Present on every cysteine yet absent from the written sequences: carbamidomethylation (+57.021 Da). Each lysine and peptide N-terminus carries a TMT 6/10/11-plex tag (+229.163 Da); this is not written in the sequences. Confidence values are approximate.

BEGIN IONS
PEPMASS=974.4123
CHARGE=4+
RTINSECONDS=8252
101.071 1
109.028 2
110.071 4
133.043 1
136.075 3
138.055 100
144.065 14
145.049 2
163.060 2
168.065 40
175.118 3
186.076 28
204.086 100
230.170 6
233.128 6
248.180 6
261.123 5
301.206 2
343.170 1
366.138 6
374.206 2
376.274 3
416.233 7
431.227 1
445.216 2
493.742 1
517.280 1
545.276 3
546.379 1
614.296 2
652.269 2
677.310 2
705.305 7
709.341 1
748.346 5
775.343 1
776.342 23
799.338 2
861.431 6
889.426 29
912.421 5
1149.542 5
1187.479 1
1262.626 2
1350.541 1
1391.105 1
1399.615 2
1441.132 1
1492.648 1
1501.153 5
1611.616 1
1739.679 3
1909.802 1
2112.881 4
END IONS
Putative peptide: ADECALPYLGATCYCDLFCN[Glycan:HexNAc3Hex3]R isolated at M+1 (high, 90%)
Formula: C158[13C]4H250N33[15N]O68S4; Calculated mass: 3892.6137 Da; Explained intensity: 89%; Backbone bonds with an ion: 10 of 20; Taxon: Mus musculus; Residues whose order the peaks leave open: P7-Y8, G10-D16, L17-N20
Peak labels: 133.043 [imm. C(cam)]; 136.075 [imm. Y]; 138.055 [ox HexNAc fragment]; 144.065 [ox HexNAc fragment]; 168.065 [ox HexNAc-2H2O]; 175.118 [y1]; 186.076 [ox HexNAc-H2O]; 204.086 [ox HexNAc]; 230.170 [cleaved tag]; 233.128 [int(PY-CO)]; 261.123 [int(PY)]; 301.206 [b1]; 366.138 [ox HexHexNAc]; 374.206 [int(LPY)]; 416.233 [b2]; 431.227 [int(PYLG)]; 517.280 [a3]; 545.276 [b3]; 677.310 [a4]; 705.305 [b4]; 709.341 [y5]; 748.346 [a5]; 776.342 [b5]; 861.431 [a6]; 889.426 [b6]; 1149.542 [b8]; 1262.626 [b9]; 1399.615 [Y0^2]; 1501.153 [Y1^2]; 1909.802 [y15]

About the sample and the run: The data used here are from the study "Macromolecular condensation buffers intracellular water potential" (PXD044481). The analysed material came from Mus musculus. Primary mouse lung fibroblasts were adapted for two weeks to different temperatures and medium osmolarities to study proteome and phosphoproteome adaptation to changes in water potential. Ten samples (five conditions in duplicate) were TMT-labelled, pooled and fractionated. The sample: material: primary lung fibroblasts; tmt channels: control, hypoosmotic, hyperosmotic, low temperature, high temperature (duplicates) mixed in one run. Peptides were generated by digestion with trypsin. Precursors were fragmented using HCD; instrument: Q Exactive.